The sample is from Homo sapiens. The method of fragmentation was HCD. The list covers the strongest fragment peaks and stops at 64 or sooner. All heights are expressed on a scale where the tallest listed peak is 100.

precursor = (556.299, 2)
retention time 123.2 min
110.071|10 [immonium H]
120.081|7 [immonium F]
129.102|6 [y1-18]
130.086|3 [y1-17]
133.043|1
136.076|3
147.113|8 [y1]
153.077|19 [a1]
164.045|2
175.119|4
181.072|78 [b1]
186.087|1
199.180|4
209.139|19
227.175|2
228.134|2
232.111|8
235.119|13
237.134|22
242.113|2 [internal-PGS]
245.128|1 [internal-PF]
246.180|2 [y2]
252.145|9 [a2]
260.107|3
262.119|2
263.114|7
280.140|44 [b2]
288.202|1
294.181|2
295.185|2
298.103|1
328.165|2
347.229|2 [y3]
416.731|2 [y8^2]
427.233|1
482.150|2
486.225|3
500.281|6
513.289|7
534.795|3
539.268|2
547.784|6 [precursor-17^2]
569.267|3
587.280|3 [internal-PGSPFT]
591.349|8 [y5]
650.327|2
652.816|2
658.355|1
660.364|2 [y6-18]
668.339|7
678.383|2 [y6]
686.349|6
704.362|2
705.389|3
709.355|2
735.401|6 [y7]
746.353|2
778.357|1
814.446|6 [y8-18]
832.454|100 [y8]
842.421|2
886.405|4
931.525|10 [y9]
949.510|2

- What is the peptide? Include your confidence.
    (carb)-HVPGSPFTVK: 0.99

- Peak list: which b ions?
  b1 and b2.